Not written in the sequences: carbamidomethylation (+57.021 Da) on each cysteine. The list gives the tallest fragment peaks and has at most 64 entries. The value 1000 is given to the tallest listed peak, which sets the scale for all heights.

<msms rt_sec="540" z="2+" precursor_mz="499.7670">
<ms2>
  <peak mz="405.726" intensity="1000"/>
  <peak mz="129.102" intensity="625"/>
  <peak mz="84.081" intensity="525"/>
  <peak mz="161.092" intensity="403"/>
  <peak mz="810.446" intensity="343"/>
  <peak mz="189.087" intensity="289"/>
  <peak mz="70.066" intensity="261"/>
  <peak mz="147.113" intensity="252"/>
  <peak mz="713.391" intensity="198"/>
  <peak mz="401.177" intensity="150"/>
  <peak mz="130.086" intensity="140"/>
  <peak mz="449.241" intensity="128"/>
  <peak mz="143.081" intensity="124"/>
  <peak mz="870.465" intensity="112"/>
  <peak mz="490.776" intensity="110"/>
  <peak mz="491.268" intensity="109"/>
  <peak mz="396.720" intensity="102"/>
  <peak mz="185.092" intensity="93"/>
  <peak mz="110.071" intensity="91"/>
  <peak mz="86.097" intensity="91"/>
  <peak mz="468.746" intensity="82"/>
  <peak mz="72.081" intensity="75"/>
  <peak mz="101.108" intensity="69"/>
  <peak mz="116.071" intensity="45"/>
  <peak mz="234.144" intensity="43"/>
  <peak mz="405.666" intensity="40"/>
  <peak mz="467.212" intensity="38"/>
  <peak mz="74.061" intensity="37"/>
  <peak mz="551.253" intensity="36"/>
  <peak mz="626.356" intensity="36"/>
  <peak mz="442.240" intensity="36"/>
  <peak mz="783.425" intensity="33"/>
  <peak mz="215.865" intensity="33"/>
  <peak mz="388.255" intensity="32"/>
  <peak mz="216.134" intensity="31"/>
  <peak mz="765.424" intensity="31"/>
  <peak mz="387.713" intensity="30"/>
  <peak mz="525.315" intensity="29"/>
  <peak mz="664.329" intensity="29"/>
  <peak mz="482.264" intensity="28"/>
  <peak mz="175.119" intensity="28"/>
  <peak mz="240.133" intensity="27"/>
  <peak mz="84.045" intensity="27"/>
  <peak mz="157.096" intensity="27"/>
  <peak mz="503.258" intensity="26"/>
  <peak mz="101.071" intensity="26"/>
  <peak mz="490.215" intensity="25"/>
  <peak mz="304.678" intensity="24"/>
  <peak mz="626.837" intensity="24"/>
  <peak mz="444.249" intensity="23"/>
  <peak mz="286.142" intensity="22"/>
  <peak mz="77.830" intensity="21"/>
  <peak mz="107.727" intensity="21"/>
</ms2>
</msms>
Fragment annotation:
y1 +K	147.113
y3 +QL	388.255
y4 +H	525.315
y5 +T	626.356
y6 +S	713.391
y7 +P	810.446
y7++	405.726
y8++ +S	449.241
b2 +TS	189.087
b3 +P	286.142
y1-H2O	129.102
y1-NH3	130.086
y5-H2O++	304.678
y7-H2O++	396.720
a1	74.061
a2	161.092
internal SP-CO	157.096
internal SP	185.092
internal PSTHQ	551.253
imm P	70.066
imm Q-NH3	84.045
imm K-NH3	84.081
imm L/I	86.097
imm Q	101.071
imm K	101.108
imm H	110.071
Proposed peptides: {"TSPSTHQLK": "99%"}
PTMs: none
Molecular formula: C42H71N13O15
Precursor error: +0.2 ppm
Backbone bonds with an ion: 7 of 8
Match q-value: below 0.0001
Precursor neutral mass: 997.519 Da

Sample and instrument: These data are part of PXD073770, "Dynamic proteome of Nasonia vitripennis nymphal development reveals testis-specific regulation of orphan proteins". Derived from Nasonia vitripennis. Proteolytic enzyme: trypsin. Acquisition instrument: Q Exactive HF.